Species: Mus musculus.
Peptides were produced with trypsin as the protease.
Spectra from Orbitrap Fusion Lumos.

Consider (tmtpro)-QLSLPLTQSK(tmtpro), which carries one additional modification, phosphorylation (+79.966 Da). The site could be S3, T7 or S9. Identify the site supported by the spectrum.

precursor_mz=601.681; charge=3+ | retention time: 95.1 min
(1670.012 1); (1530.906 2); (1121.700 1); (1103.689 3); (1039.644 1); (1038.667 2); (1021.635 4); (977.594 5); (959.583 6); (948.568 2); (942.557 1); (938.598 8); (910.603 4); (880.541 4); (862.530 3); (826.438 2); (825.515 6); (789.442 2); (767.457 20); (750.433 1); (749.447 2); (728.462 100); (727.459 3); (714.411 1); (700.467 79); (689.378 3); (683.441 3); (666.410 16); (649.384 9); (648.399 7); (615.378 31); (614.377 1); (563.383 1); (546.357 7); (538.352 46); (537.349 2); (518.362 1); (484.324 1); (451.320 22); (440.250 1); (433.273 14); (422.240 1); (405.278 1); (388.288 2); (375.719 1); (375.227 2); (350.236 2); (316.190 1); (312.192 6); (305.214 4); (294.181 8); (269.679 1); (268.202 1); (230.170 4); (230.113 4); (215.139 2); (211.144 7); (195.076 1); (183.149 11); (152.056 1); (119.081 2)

Modification at S3 explains y4 at 767.457, y5 at 880.541 and y6 at 977.594; modification at T7 does not. Supporting ion data: y2 at 538.352, y3 at 666.410 and y4 at 767.457. Fit: S3, not S9. (tmtpro)-QLS(ph)LPLTQSK(tmtpro), modified at S3.

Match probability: 0.99
Fragment ions: 728.462: b4-H3PO4, 538.352: y2, 615.378: b3-H3PO4, 451.320: y1, 767.457: y4, 666.410: y3, 433.273: b1, 183.149: internal-LP-CO, 649.384: y3-NH3, 294.181: internal-PLT-H2O, 938.598: b6-H3PO4, 546.357: b2, 648.399: y3-H2O, 211.144: internal-LP, 825.515: b5-H3PO4, 959.583: y6-H2O, 312.192: internal-PLT, 977.594: y6, 230.113: internal-TQ, 880.541: y5, 305.214: cleaved tag, 862.530: y5-H2O, 749.447: y4-H2O, 375.227: y4-H2O^2+, 826.438: b4, 215.139: internal-LT, 269.679: y2^2+, 1039.644: b7-H3PO4, 750.433: y4-NH3, 440.250: internal-PLTQ, 518.362: a2, 405.278: a1, 375.719: y4-NH3^2+